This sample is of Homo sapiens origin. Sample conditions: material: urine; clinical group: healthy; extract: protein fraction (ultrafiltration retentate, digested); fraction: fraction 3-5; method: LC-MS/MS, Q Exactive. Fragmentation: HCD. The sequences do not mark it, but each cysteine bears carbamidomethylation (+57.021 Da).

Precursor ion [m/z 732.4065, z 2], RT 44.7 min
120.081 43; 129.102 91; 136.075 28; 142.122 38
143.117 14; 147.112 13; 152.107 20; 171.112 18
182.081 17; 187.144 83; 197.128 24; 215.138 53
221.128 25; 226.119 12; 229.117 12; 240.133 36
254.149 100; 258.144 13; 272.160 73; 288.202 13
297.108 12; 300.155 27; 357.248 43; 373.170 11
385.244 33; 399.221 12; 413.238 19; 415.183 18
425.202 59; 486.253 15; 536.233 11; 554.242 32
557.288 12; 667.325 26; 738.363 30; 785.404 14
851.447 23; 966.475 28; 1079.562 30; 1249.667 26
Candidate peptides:
* LTGLLDLALEKDY - confident, 99%
Formula: C67H110N14O22; Error: +4.5 ppm; Intensity explained: 75%; Bond coverage: 11 of 12; Source protein: Pancreatic alpha-amylase (AMY2A, P04746); Protein's organism: Homo sapiens; Observed mass: 1462.798 Da
Peaks accounted for:
120.081 43 none; 129.102 91 none; 136.075 28 imm. Y; 142.122 38 none
143.117 14 internal GL-CO; 147.112 13 none; 152.107 20 none; 171.112 18 internal GL
182.081 17 y1+; 187.144 83 a2+; 197.128 24 b2-H2O+; 215.138 53 b2+
221.128 25 none; 226.119 12 none; 229.117 12 internal LD; 240.133 36 internal EK-H2O
254.149 100 b3-H2O+; 258.144 13 internal EK; 272.160 73 b3+; 288.202 13 none
297.108 12 y2+; 300.155 27 internal DLA; 357.248 43 a4+; 373.170 11 internal EKD
385.244 33 b4+; 399.221 12 internal GLLD; 413.238 19 internal LDLA; 415.183 18 none
425.202 59 y3+; 486.253 15 internal LEKD; 536.233 11 y4-H2O+; 554.242 32 y4+
557.288 12 none; 667.325 26 y5+; 738.363 30 y6+; 785.404 14 none
851.447 23 y7+; 966.475 28 y8+; 1079.562 30 y9+; 1249.667 26 y11+